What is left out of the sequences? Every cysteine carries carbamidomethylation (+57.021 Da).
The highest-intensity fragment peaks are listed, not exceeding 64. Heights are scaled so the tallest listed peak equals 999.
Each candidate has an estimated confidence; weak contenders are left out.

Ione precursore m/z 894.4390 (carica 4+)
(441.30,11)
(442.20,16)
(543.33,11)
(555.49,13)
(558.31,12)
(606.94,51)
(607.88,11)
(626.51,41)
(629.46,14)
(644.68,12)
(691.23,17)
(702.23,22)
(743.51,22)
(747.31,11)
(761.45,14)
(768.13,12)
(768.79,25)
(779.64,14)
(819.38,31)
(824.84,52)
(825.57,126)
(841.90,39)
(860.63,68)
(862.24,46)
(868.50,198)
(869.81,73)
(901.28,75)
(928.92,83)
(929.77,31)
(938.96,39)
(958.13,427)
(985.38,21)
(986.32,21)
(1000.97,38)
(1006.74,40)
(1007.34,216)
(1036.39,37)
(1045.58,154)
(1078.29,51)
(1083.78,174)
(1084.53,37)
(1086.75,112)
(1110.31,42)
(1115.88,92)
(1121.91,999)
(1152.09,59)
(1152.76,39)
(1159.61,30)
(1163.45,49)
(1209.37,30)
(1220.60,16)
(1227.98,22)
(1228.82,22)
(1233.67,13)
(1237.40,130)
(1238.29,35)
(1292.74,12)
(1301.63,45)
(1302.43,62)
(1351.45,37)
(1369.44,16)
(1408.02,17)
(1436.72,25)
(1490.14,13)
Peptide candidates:
  VLNDDFGLVEGLMTTIHAYTGDQNTQDAPHR[Label:13C(6)15N(4)]K[Label:13C(6)15N(2)], high
Formula: C141[13C]12H238N38[15N]6O52S | Matched intensity: 62% | Bonds covered: 13 of 31
Labelled peaks:
626.51	y5
606.94	y10++
985.38	y17++
1086.75	y19++
1152.09	y20++
1301.63	y23++
868.50	y23+++
1351.45	y24++
901.28	y24+++
938.96	y25+++
958.13	y26+++
1083.78	y29+++
1121.91	y30+++
1159.61	b11
1045.58	b19++
928.92	y16++ or b17++
1237.40	y22++ or b23-H2O++

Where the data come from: Derived from Staphylococcus aureus subsp. aureus str. Newman. Conditions of this sample: strain: Newman; material: cells; medium: chemically defined medium without methionine; treatment: methionine addition after methionine deprivation; dose: 10 mM methionine. The digest was prepared with trypsin. Low-resolution MS/MS; allow 0.5 m/z on fragment masses.